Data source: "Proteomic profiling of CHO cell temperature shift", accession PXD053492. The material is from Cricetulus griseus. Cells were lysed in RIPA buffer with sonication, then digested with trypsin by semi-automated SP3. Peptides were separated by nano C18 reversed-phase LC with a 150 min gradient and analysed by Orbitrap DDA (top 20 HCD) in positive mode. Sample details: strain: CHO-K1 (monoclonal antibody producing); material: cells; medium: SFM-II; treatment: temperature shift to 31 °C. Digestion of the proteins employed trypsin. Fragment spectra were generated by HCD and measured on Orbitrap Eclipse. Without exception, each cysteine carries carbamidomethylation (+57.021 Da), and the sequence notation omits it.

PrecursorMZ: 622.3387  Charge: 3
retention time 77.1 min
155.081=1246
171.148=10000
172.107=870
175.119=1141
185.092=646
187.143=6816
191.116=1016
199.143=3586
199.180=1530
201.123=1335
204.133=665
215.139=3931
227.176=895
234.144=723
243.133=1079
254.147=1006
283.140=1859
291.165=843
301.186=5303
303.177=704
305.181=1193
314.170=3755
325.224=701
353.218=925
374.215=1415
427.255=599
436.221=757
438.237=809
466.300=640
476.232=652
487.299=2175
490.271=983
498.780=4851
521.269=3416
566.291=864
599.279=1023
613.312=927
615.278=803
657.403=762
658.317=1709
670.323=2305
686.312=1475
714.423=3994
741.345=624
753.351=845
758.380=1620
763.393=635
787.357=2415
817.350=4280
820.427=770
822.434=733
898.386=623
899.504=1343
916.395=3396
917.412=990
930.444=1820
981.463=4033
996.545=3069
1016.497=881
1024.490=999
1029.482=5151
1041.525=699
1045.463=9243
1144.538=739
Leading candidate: GPVVIGSTSAPGQGGILAQR (prob. 90%)
Molecular formula: C80H137N25O26
Calculated mass: 1864.0167 Da
Bonds covered: 12 of 19
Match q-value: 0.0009
From protein: Translocon-associated protein subunit beta (Ssr2, G3HGA2)
Cleavage: one end was not made by the enzyme
Order taken from the database: G1-P2, G6-A10, G12-Q13, G15-I16
Peak identities: y10++ at 498.780 | y7+ at 714.423 | y10+ at 996.545 | y4+ at 487.299 | y3+ at 374.215 | y9+ at 899.504 | b2+ at 155.081 | y1+ at 175.119 | b3+ at 254.147 | y10-NH3++ at 490.271 | b4+ at 353.218 | y6+ at 657.403 | y2+ at 303.177 | a4+ at 325.224 | b5+ at 466.300